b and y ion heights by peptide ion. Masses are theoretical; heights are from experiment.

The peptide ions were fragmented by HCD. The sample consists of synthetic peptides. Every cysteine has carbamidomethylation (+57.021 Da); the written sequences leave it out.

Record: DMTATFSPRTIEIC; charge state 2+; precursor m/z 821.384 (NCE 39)
• (179.048 100) y1
• (247.075 44) b2
• (292.133 22) y2
• (348.122 19) b3
• (419.159 2) b4
• (488.250 2) y8++
• (520.207 3) b5
• (791.408 3) y6
• (888.461 35) y7
• (975.493 35) y8
• (1007.461 1) b9
• (1108.509 2) b10
• (1122.561 30) y9
• (1221.593 1) b11
• (1223.609 28) y10
• (1294.646 14) y11
• (1350.636 15) b12
• (1395.694 7) y12

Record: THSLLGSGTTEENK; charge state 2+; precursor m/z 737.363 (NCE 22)
• (147.113 5) y1
• (239.114 95) b2
• (261.156 15) y2
• (326.146 20) b3
• (390.198 7) y3
• (439.230 27) b4
• (519.241 5) y4
• (552.314 60) b5
• (609.336 12) b6
• (620.289 6) y5
• (686.839 21) y13++
• (696.367 8) b7
• (721.336 4) y6
• (778.358 15) y7
• (854.437 4) b9
• (865.390 18) y8
• (922.411 91) y9
• (955.484 2) b10
• (1035.495 42) y10
• (1084.527 7) b11
• (1148.579 18) y11
• (1213.570 11) b12
• (1235.611 100) y12
• (1327.612 4) b13

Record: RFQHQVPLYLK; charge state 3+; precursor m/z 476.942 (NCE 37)
• (147.113 28) y1
• (216.621 1) b3++
• (260.197 17) y2
• (285.151 19) b4++
• (304.177 6) b2
• (317.202 5) y5++
• (349.180 100) b5++
• (398.714 65) b6++
• (423.260 19) y3
• (432.235 40) b3
• (447.241 12) b7++
• (499.295 1) y8++
• (503.783 7) b8++
• (536.344 6) y4
• (569.294 71) b4
• (585.314 1) b9++
• (633.397 26) y5
• (697.353 16) b5
• (732.465 4) y6
• (796.421 22) b6
• (860.524 1) y7
• (1006.558 4) b8
• (1169.621 1) b9

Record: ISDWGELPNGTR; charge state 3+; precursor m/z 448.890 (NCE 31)
• (175.119 11) y1
• (201.123 7) b2
• (272.646 78) y5++
• (276.167 1) y2
• (316.150 7) b3
• (329.188 3) y6++
• (333.188 17) y3
• (447.231 44) y4
• (502.230 5) b4
• (544.284 100) y5
• (559.251 7) b5
• (616.289 1) y11++
• (657.368 7) y6
• (688.294 18) b6
• (786.410 2) y7
• (801.378 2) b7
• (843.432 7) y8

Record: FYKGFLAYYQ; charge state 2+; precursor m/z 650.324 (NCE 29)
• (147.076 100) y1
• (310.140 86) y2
• (311.139 11) b2
• (414.226 3) b7++
• (439.234 2) b3
• (473.203 7) y3
• (495.258 1) y8++
• (495.758 3) b8++
• (496.255 5) b4
• (544.240 3) y4
• (643.324 7) b5
• (657.324 1) y5
• (756.408 13) b6
• (827.445 33) b7
• (861.414 1) y7
• (989.509 9) y8
• (990.508 54) b8
• (1152.572 2) y9
• (1153.572 17) b9

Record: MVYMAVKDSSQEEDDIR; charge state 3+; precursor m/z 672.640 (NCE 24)
• (175.119 1) y1
• (231.116 27) b2
• (288.203 11) y2
• (394.180 11) b3
• (403.230 2) y3
• (452.704 2) y7++
• (496.220 1) y8++
• (518.257 3) y4
• (525.220 2) b4
• (596.257 9) b5
• (597.249 1) y10++
• (620.789 1) b11++
• (647.299 7) y5
• (661.297 10) y11++
• (685.310 2) b12++
• (695.326 2) b6
• (710.831 16) y12++
• (746.350 31) y13++
• (776.342 9) y6
• (811.870 27) y14++
• (864.858 1) b15++
• (893.402 100) y15++
• (904.401 3) y7
• (938.447 1) b8
• (942.936 9) y16++
• (991.433 1) y8
• (1025.479 1) b9
• (1078.465 1) y9
• (1112.511 1) b10
• (1193.492 2) y10
• (1321.587 1) y11

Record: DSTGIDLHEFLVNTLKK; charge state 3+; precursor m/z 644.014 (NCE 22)
• (147.113 6) y1
• (203.066 36) b2
• (304.114 5) b3
• (361.135 10) b4
• (474.219 7) b5
• (546.327 2) y9++
• (603.382 4) y5
• (671.398 8) y11++
• (702.451 6) y6
• (728.912 49) y12++
• (785.454 23) y13++
• (813.964 100) y14++
• (864.488 85) y15++

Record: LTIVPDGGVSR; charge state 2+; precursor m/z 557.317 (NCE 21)
• (175.119 1) y1
• (215.139 12) b2
• (262.151 1) y2
• (328.223 18) b3
• (344.175 10) y7++
• (361.219 1) y3
• (393.709 5) y8++
• (418.241 1) y4
• (427.292 34) b4
• (450.251 4) y9++
• (475.262 2) y5
• (500.775 2) y10++
• (524.344 1) b5
• (590.289 1) y6
• (639.371 1) b6
• (687.342 100) y7
• (696.393 1) b7
• (786.410 14) y8
• (852.483 1) b9
• (899.495 11) y9
• (1000.542 1) y10

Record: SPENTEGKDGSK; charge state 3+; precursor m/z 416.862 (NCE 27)
• (147.113 59) y1
• (185.092 44) b2
• (291.166 37) y3
• (296.158 61) y6++
• (314.135 8) b3
• (406.193 36) y4
• (411.204 41) y8++
• (468.225 48) y9++
• (532.746 70) y10++
• (581.273 100) y11++
• (591.310 59) y6
• (720.352 11) y7
• (821.400 23) y8

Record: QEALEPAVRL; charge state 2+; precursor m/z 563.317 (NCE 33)
• (132.102 1) y1
• (258.108 8) b2
• (278.184 5) y5++
• (288.203 3) y2
• (329.146 9) b3
• (387.271 2) y3
• (458.309 4) y4
• (497.769 11) b9++
• (555.361 100) y5
• (684.404 30) y6
• (797.488 18) y7
• (868.525 34) y8
• (997.568 5) y9

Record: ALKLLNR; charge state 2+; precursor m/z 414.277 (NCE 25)
• (175.119 5) y1
• (185.128 14) b2
• (258.169 1) y4++
• (289.162 7) y2
• (313.223 4) b3
• (322.216 100) y5++
• (378.758 24) y6++
• (402.246 45) y3
• (426.307 15) b4
• (515.330 92) y4
• (539.392 2) b5
• (643.425 63) y5
• (653.434 1) b6
• (756.509 1) y6